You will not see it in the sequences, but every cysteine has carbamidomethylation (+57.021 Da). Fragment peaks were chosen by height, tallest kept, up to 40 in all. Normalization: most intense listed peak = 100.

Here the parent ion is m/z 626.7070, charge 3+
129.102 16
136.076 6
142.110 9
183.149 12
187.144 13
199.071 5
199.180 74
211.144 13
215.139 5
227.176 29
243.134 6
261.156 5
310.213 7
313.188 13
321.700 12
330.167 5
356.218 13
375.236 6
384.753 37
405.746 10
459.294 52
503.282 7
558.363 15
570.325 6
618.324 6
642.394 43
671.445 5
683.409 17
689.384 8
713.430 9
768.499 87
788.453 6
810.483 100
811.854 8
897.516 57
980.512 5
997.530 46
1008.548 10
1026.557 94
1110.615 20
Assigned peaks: 768.499 = y7; 459.294 = y4; 997.530 = b10; 384.753 = y7++; 1110.615 = b11; 683.409 = b7; 129.102 = y1-H2O; 558.363 = y5; 313.188 = internal PSK; 310.213 = internal PLV; 570.325 = b6; 671.445 = y6; 980.512 = b10-NH3
Candidate sequences: {"KLGVDGIQEGIPLVPSKK": "probable, 90%"}
Modified residues: none | Formula: C85H148N22O25 | Theoretical neutral mass: 1877.0986 Da | Precursor mass error: +0.3 ppm | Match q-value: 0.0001
Probably mixed in: LIESPAPGIISR (2+, m/z 626.87): 227.176 = b2; 356.218 = b3; 375.236 = y3; 642.394 = y6; 713.430 = y7; 810.483 = y8; 897.516 = y9; 1026.557 = y10

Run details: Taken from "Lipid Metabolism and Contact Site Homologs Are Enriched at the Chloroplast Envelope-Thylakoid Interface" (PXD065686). The sample was sourced from Lathyrus oleraceus. Conditions of this sample: material: chloroplast membrane fraction; extract: sucrose gradient membrane fraction, in-gel tryptic digest. The peptides come from proteins digested with trypsin. Spectra from Orbitrap Eclipse.